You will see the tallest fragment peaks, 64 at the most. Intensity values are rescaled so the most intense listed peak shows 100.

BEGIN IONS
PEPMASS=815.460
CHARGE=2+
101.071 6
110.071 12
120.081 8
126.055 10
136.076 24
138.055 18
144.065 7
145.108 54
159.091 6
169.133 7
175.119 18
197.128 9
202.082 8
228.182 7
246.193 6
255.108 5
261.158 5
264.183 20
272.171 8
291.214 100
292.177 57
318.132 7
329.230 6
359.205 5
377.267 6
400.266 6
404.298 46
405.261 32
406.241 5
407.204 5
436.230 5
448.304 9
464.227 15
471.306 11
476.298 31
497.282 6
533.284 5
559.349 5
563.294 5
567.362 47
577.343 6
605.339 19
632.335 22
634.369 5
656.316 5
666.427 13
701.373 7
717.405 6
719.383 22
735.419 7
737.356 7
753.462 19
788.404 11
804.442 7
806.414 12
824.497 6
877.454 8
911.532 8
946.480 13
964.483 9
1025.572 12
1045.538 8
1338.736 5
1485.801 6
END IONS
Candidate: [iTRAQ4plex]-FLAENSASVYIK[iTRAQ4plex] (very high, 99%)
Mods: an iTRAQ 4-plex tag on the N-terminus and an iTRAQ 4-plex tag on K12
Calculated mass: 1628.9017 Da
Matched intensity: 69%
Bond coverage: 11 of 11
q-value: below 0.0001
Fragment ions:
* 291.214 = y1
* 292.177 = b1
* 145.108 = tag ion
* 567.362 = y3
* 404.298 = y2
* 405.261 = b2
* 476.298 = b3
* 136.076 = immonium Y
* 719.383 = b5
* 264.183 = a1
* 605.339 = b4
* 753.462 = y5
* 666.427 = y4
* 946.480 = b8-H2O
* 806.414 = b6
* 1025.572 = y8
* 788.404 = b6-H2O
* 964.483 = b8
* 448.304 = a3
* 877.454 = b7
* 911.532 = y7
* 202.082 = internal NS
* 120.081 = immonium F
* 1045.538 = b9-H2O
* 701.373 = b5-H2O
* 577.343 = a4
* 377.267 = a2
* 824.497 = y6
* 1338.736 = y11

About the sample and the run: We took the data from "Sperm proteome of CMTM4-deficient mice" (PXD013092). Biological source: Mus musculus. Sample details: material: sperm; itraq mix: Cmtm4 knockout and wild type. The proteins were cleaved with trypsin. MS/MS acquired on Q Exactive.